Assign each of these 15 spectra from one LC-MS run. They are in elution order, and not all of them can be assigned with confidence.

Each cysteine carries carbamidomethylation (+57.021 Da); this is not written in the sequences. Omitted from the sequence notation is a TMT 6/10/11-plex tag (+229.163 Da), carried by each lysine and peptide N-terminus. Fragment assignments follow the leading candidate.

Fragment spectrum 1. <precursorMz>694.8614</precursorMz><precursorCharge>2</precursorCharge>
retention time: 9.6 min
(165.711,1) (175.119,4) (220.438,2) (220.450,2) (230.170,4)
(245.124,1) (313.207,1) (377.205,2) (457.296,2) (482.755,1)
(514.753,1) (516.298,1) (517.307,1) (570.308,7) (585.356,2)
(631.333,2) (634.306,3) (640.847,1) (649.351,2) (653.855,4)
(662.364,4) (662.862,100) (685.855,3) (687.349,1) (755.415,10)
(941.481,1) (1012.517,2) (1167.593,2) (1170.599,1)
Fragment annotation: 662.862 -> p-CH4SO^2 | 755.415 -> y7 | 570.308 -> b4-CH4SO | 175.119 -> y1 | 230.170 -> tag ion | 634.306 -> b4 | 685.855 -> p-H2O^2 | 1012.517 -> y10 | 377.205 -> b1 | 514.753 -> b8^2 | 517.307 -> y5 | 941.481 -> y9 | 245.124 -> y2-NH3
Putative peptide: M[Oxidation]AADHTGVVSR
Reliability: 0.99
Mods: oxidation on M1; Explained intensity: 83%; From protein: Alkyl hydroperoxide reductase C (DQK91_12665, A0A6P1ZEE0); Protein's organism: Oceanidesulfovibrio marinus

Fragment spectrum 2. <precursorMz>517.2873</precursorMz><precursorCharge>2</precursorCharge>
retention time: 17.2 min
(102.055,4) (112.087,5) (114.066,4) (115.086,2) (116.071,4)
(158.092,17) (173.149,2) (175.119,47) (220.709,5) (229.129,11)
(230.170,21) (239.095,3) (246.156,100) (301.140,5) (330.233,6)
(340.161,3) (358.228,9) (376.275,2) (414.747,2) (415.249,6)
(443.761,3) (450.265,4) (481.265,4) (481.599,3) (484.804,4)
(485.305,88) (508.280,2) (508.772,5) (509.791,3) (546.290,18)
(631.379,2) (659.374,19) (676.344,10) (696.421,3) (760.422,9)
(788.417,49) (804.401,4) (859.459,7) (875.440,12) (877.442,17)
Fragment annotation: 246.156 -> y2 | 788.417 -> b5 | 175.119 -> y1 | 230.170 -> tag ion | 659.374 -> b4 | 546.290 -> b3 | 158.092 -> y1-NH3 | 229.129 -> y2-NH3 | 676.344 -> y6 | 358.228 -> b1 | 760.422 -> a5 | 859.459 -> b6 | 330.233 -> a1 | 415.249 -> b2 | 112.087 -> R-NH3 immonium | 508.772 -> p-NH3^2 | 102.055 -> E immonium | 508.280 -> p-H2O^2 | 631.379 -> a4
Putative peptide: QGMLEAR
Reliability: 0.99
Mods: only the fixed ones; Explained intensity: 66%; From protein: Transcription elongation factor GreA (greA, A0A6P1ZF52); Protein's organism: Oceanidesulfovibrio marinus

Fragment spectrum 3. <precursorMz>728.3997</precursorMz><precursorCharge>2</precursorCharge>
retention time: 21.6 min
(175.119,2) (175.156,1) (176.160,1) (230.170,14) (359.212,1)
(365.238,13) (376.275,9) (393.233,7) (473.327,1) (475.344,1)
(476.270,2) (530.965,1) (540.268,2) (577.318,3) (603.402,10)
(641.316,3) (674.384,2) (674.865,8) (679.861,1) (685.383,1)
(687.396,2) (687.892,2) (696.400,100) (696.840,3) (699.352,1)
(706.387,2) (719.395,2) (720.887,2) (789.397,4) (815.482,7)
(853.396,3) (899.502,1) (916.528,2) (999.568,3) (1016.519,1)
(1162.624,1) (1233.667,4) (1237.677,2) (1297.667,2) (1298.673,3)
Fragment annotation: 696.400 -> p-CH4SO^2 | 230.170 -> tag ion | 365.238 -> a1 | 603.402 -> y3 | 376.275 -> y1 | 815.482 -> y5 | 393.233 -> b1 | 789.397 -> b5-CH4SO | 577.318 -> b3-CH4SO | 853.396 -> b5 | 641.316 -> b3 | 999.568 -> y7-CH4SO | 916.528 -> y6 | 540.268 -> b2 | 719.395 -> p-H2O^2 | 476.270 -> b2-CH4SO | 475.344 -> y2 | 899.502 -> y6-NH3 | 1016.519 -> b7-CH4SO
Putative peptide: YM[Oxidation]TPDQVK
Reliability: 0.99
Mods: oxidation on M2; Explained intensity: 80%

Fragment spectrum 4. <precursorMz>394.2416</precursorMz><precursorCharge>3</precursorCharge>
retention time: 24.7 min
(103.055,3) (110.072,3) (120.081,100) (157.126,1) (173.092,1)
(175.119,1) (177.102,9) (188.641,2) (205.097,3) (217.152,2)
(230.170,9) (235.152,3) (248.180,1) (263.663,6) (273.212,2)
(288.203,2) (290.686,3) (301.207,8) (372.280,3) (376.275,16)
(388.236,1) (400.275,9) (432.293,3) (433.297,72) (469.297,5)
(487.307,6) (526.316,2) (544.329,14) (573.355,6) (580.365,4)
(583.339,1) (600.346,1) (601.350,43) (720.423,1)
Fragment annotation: 120.081 -> F immonium | 433.297 -> y2 | 601.350 -> b5 | 376.275 -> y1 | 544.329 -> b4 | 230.170 -> tag ion | 177.102 -> internal-GF-CO | 400.275 -> b2 | 301.207 -> b1 | 573.355 -> a5 | 487.307 -> b3 | 469.297 -> b3-H2O | 580.365 -> y3 | 290.686 -> y3^2 | 372.280 -> a2 | 205.097 -> internal-GF | 273.212 -> a1 | 188.641 -> y1^2 | 526.316 -> b4-H2O | 217.152 -> y2^2 | 583.339 -> b5-H2O | 388.236 -> p-H2O^3
Putative peptide: AVSGGFGK
Reliability: 0.99
Mods: only the fixed ones; Explained intensity: 92%

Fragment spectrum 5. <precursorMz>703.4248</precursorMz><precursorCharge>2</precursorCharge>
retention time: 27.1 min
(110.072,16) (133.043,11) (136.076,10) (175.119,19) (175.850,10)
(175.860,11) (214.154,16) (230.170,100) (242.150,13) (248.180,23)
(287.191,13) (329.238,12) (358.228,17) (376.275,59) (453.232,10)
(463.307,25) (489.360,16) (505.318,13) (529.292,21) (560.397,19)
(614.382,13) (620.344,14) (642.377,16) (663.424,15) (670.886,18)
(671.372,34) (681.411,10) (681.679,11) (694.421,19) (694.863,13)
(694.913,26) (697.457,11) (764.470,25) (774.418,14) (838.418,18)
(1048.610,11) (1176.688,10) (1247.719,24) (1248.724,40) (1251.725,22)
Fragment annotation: 230.170 -> tag ion | 376.275 -> y1 | 694.913 -> p-NH3^2 | 764.470 -> y5 | 463.307 -> y2 | 529.292 -> b4 | 694.421 -> p-H2O^2 | 358.228 -> b2 | 642.377 -> b5 | 663.424 -> y4 | 287.191 -> b1 | 614.382 -> a5 | 1048.610 -> y8
Putative peptide: GAGNITSLSK
Reliability: 0.99
Mods: only the fixed ones; Explained intensity: 45%

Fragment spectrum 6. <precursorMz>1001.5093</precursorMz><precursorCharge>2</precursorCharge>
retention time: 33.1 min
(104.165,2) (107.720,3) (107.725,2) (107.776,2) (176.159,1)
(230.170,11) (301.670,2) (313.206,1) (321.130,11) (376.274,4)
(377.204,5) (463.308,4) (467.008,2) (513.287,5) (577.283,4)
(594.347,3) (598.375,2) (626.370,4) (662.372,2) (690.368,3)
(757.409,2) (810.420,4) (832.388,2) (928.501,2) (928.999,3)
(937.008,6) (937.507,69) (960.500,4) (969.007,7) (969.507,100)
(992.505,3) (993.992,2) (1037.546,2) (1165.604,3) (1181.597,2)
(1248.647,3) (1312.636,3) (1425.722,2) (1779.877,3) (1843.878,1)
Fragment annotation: 969.507 -> p-CH4SO^2 | 230.170 -> tag ion | 513.287 -> b3-CH4SO | 377.204 -> b1 | 577.283 -> b3 | 376.274 -> y1 | 626.370 -> b4-CH4SO | 463.308 -> y2 | 810.420 -> y5 | 1248.647 -> y10-CH4SO | 690.368 -> b4 | 594.347 -> y3 | 992.505 -> p-H2O^2 | 1165.604 -> y9 | 1312.636 -> y10 | 662.372 -> a4 | 1425.722 -> y11 | 1037.546 -> y7
Putative peptide: M[Oxidation]AEIM[Oxidation]GANISEMSK
Reliability: 0.90
Mods: oxidation on M1 and oxidation on M5; Explained intensity: 56%; From protein: Iron-containing alcohol dehydrogenase (DQK91_21595, A0A6P1Z9T4); Protein's organism: Oceanidesulfovibrio marinus

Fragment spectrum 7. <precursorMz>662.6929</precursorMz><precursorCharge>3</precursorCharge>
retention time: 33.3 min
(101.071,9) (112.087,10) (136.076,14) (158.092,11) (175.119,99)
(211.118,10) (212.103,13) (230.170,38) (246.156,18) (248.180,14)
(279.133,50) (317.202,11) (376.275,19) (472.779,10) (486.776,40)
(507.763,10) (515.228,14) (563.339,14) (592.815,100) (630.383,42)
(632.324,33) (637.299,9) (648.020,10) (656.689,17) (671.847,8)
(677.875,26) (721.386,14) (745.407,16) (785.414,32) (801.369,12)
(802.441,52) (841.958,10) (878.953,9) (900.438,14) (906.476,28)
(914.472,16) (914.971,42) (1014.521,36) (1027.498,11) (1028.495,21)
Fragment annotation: 592.815 -> b8^2 | 175.119 -> y1 | 802.441 -> y7 | 486.776 -> b6^2 | 230.170 -> tag ion | 1014.521 -> y9 | 632.324 -> b3 | 785.414 -> b12^2 | 906.476 -> b14^2 | 677.875 -> y12^2 | 656.689 -> p-H2O^3 | 745.407 -> b4 | 721.386 -> b11^2 | 900.438 -> y8-NH3 | 158.092 -> y1-NH3 | 317.202 -> b1 | 507.763 -> y9^2 | 112.087 -> R-NH3 immonium | 841.958 -> b13^2 | 101.071 -> Q immonium | 671.847 -> b10^2
Putative peptide: SWEIARPDGTVQLER
Reliability: 0.99
Mods: only the fixed ones; Explained intensity: 64%

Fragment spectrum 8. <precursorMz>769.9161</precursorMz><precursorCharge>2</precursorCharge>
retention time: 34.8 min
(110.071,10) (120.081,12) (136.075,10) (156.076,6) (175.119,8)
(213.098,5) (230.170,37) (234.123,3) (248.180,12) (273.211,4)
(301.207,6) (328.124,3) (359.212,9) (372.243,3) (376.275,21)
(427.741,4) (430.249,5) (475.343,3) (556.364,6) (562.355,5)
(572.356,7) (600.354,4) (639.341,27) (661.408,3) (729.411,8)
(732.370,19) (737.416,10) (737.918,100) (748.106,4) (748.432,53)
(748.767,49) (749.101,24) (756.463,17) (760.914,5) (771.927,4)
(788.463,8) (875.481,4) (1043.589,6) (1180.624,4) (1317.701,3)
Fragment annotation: 737.918 -> p-CH4SO^2 | 230.170 -> tag ion | 376.275 -> y1 | 359.212 -> b1 | 572.356 -> a4 | 562.355 -> y2 | 430.249 -> b2 | 760.914 -> p-H2O^2 | 600.354 -> b4 | 875.481 -> y5-CH4SO | 1180.624 -> y8
Putative peptide: EAGIM[Oxidation]TEWK
Reliability: 0.90
Mods: oxidation on M5; Explained intensity: 38%; From protein: Exopolyphosphatase (DQK91_06970, A0A6P1ZKI2); Protein's organism: Oceanidesulfovibrio marinus

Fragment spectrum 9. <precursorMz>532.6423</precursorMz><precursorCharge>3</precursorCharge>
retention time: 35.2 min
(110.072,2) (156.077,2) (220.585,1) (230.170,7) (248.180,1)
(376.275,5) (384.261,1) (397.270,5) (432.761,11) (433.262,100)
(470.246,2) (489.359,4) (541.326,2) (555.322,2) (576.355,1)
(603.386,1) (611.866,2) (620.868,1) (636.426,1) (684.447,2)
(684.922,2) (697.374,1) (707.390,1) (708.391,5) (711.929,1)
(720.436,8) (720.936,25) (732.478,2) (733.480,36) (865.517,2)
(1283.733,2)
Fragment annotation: 230.170 -> tag ion | 684.447 -> b4 | 470.246 -> y4 | 110.072 -> H immonium | 697.374 -> y7
Putative peptide: LLLDAGSGGLASHR
Reliability: 0.60
Other contenders: anything else [0.40]

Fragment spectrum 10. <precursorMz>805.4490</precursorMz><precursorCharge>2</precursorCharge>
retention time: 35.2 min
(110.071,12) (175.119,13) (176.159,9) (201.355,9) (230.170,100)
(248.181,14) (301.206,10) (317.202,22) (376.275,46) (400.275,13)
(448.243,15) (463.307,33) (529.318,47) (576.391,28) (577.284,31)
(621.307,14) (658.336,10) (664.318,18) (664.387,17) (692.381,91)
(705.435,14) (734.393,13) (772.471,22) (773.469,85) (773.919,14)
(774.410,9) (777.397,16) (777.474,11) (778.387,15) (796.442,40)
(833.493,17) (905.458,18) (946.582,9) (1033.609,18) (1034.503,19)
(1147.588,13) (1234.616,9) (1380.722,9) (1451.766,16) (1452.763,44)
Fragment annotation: 230.170 -> tag ion | 376.275 -> y1 | 796.442 -> p-H2O^2 | 463.307 -> y2 | 577.284 -> b3 | 576.391 -> y3 | 317.202 -> b1 | 1034.503 -> b7 | 1033.609 -> y7 | 905.458 -> b6 | 664.318 -> b4 | 833.493 -> y5 | 777.397 -> b5 | 448.243 -> b2 | 705.435 -> y4 | 1147.588 -> b8 | 946.582 -> y6 | 1234.616 -> b9
Putative peptide: SMESLQELSK
Reliability: 0.99
Mods: only the fixed ones; Explained intensity: 48%

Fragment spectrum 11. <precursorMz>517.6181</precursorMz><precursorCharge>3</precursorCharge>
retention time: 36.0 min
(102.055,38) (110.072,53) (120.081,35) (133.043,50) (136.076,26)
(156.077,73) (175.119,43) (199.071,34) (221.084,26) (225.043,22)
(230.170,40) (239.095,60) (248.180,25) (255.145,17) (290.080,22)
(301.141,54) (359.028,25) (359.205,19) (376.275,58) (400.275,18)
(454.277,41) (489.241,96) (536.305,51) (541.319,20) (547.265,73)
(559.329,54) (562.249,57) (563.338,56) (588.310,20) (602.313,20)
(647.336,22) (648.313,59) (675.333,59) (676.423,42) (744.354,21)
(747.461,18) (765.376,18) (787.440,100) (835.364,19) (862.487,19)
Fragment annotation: 489.241 -> y5 | 563.338 -> b3 | 175.119 -> y1 | 676.423 -> b4 | 230.170 -> tag ion | 102.055 -> E immonium | 136.076 -> Y immonium | 588.310 -> y6 | 862.487 -> b6 | 747.461 -> b5 | 400.275 -> b2
Putative peptide: VAYLADTVGAGER
Reliability: 0.99
Mods: only the fixed ones; Explained intensity: 26%

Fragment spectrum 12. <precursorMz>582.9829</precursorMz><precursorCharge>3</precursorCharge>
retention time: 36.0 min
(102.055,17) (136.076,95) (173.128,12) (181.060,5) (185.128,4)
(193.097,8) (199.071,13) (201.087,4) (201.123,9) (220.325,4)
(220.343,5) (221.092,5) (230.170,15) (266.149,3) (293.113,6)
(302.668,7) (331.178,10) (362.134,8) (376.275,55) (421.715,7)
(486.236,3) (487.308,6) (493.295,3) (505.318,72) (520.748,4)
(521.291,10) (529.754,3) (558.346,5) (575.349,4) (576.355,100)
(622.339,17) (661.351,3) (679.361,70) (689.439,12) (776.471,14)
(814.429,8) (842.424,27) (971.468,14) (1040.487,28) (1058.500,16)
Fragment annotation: 576.355 -> y3 | 136.076 -> Y immonium | 505.318 -> y2 | 679.361 -> b5 | 376.275 -> y1 | 1040.487 -> b8-H2O | 842.424 -> b6 | 102.055 -> E immonium | 622.339 -> b4 | 1058.500 -> b8 | 230.170 -> tag ion | 776.471 -> y5 | 971.468 -> b7 | 173.128 -> internal-SL-CO | 689.439 -> y4 | 521.291 -> b3 | 201.123 -> internal-SL | 814.429 -> a6 | 193.097 -> internal-GY-CO | 293.113 -> internal-YE | 487.308 -> y2-H2O | 221.092 -> internal-GY | 558.346 -> y3-H2O | 185.128 -> internal-LA | 201.087 -> internal-AE | 661.351 -> b5-H2O | 493.295 -> a3
Putative peptide: SGFTGYESLAEK
Reliability: 0.99
Mods: only the fixed ones; Explained intensity: 89%; From protein: Alanine--tRNA ligase (alaS, A0ABX6NMT4); Protein's organism: Oceanidesulfovibrio marinus

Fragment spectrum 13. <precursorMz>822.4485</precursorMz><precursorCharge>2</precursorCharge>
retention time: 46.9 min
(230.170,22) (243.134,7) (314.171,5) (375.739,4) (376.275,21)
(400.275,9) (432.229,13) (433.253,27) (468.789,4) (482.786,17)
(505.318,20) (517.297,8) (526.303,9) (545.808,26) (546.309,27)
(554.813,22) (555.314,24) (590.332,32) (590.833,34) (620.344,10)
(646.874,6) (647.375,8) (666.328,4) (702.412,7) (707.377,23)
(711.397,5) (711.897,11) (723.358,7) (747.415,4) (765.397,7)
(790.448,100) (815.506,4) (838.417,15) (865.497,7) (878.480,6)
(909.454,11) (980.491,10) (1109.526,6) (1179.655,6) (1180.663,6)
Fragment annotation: 790.448 -> p-CH4SO^2 | 230.170 -> tag ion | 376.275 -> y1 | 432.229 -> b2 | 702.412 -> y4-CH4SO | 765.397 -> b5 | 878.480 -> b6 | 666.328 -> b4
Putative peptide: SDFSVIGM[Oxidation]WK
Reliability: 0.90
Mods: oxidation on M8; Explained intensity: 30%; From protein: Dissimilatory-type sulfite reductase subunit alpha (dsrA, A0A6P1ZMT0); Protein's organism: Oceanidesulfovibrio marinus

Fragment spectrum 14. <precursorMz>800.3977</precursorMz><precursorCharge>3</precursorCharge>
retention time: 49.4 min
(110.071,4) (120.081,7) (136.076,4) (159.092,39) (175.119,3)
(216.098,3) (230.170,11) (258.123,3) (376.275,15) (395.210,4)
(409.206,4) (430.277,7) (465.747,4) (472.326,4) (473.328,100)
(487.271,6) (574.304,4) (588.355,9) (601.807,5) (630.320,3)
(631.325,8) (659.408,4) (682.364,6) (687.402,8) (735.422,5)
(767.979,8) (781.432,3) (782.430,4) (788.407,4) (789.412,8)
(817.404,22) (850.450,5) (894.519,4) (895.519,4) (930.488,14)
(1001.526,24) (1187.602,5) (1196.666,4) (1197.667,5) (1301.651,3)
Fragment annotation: 473.328 -> y2 | 159.092 -> W immonium | 1001.526 -> b8 | 817.404 -> b6 | 376.275 -> y1 | 930.488 -> b7 | 230.170 -> tag ion | 588.355 -> y3 | 789.412 -> a6 | 631.325 -> b5 | 120.081 -> F immonium | 850.450 -> y5 | 735.422 -> y4 | 1187.602 -> b9 | 574.304 -> b4 | 216.098 -> internal-NT | 1301.651 -> b10 | 258.123 -> internal-AW
Putative peptide: AGSEGWIAWNTM[Oxidation]DFDPK
Reliability: 0.98
Mods: oxidation on M12; Explained intensity: 74%

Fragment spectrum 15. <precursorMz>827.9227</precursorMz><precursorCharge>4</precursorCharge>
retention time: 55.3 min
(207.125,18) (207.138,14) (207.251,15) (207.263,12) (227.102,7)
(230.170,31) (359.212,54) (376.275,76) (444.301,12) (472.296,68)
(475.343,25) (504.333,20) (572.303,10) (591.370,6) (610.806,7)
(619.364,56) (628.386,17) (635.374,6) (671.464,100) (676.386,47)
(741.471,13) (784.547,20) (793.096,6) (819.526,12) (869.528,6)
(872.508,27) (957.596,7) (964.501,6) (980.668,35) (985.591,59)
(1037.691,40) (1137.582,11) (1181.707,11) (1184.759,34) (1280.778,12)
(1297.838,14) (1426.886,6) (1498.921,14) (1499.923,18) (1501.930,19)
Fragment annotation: 376.275 -> y1 | 230.170 -> tag ion | 504.333 -> y3 | 628.386 -> b4 | 741.471 -> b5 | 1137.582 -> y8 | 869.528 -> b6 | 635.374 -> y4
Putative peptide: GEVLIQNCPVDSM[Oxidation]EAVLAPFEEMGAK
Reliability: 0.90
Mods: oxidation on M13; Explained intensity: 19%; From protein: UDP-N-acetylglucosamine 1-carboxyvinyltransferase (murA, A0ABX6NIE7); Protein's organism: Oceanidesulfovibrio marinus
Probable co-eluting peptide: EIFGPVLPVVK/2 at m/z 828.53, with 472.296 -> b2 | 475.343 -> y2 | 619.364 -> b3 | 671.464 -> y4 | 676.386 -> b4 | 784.547 -> y5 | 872.508 -> b6 | 980.668 -> y7 | 985.591 -> b7 | 1037.691 -> y8 | 1181.707 -> b9 | 1184.759 -> y9 | 1280.778 -> b10 | 1297.838 -> y10

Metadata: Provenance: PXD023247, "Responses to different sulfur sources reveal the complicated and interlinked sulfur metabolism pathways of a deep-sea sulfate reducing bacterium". The sample was prepared from Oceanidesulfovibrio marinus. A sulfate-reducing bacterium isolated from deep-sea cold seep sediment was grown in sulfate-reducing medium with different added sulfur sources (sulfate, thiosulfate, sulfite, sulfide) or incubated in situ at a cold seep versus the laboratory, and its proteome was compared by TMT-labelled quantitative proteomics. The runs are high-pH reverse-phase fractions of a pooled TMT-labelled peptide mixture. Conditions of this sample: run type: fraction series; strain: CS1; material: cells. Enzyme used for proteolysis: trypsin. The mass spectrometer used was Q Exactive Plus, with HCD as the fragmentation method.